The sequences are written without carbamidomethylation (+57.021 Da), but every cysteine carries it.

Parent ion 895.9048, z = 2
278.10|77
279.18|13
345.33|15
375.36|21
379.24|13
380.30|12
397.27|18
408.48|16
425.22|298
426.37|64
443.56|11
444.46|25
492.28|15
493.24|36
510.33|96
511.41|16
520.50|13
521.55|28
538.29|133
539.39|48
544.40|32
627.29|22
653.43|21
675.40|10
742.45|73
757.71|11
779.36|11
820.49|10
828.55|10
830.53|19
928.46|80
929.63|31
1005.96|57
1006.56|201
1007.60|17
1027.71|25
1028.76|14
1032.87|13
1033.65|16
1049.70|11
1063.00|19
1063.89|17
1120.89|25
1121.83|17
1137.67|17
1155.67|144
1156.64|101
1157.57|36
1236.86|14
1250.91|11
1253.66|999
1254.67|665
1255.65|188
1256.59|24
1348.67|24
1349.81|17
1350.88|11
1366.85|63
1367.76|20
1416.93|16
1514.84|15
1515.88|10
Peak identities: y6 at 742.45; y7 at 928.46; y8 at 1027.71; y10 at 1253.66; y10++ at 627.29; y11 at 1366.85; b2 at 278.10; b3 at 425.22; b4 at 538.29; b9 at 1120.89; y3-H3PO4 at 345.33; y4-H3PO4 at 444.46; y5-H2O at 653.43; y7-H3PO4 at 830.53; y10-H3PO4 at 1155.67; b4-NH3 at 521.55; a4 at 510.33; b4 iso1 at 539.39; y8 iso1 at 1028.76; b9 iso1 at 1121.83; y10 iso1 at 1254.67; y11 iso1 at 1367.76
Top candidate: YNFIPEVWAEVS(+79.97)EK
How sure: 99%
Elemental formula: C81H116N17O27P
Share of listed intensity explained: 71%
Bonds covered: 7 of 13
Source protein: Serine/threonine-protein kinase Chk2 (CHEK2, O96017)
Residues: 445-458
Observed mass: 1789.795 Da
Stretches of unproven order: Y1-N2, P5-E6, E10-K14

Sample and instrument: Sampled organism(s): Homo sapiens. The sample: strain: HEK293T; material: anti-myc immunoprecipitate from cell lysate; treatment: untreated; medium: DMEM with 10% fetal bovine serum; extract: anti-myc immunoprecipitation. Instrument of acquisition: LTQ Orbitrap Elite. Fragment m/z values are accurate only to about 0.5.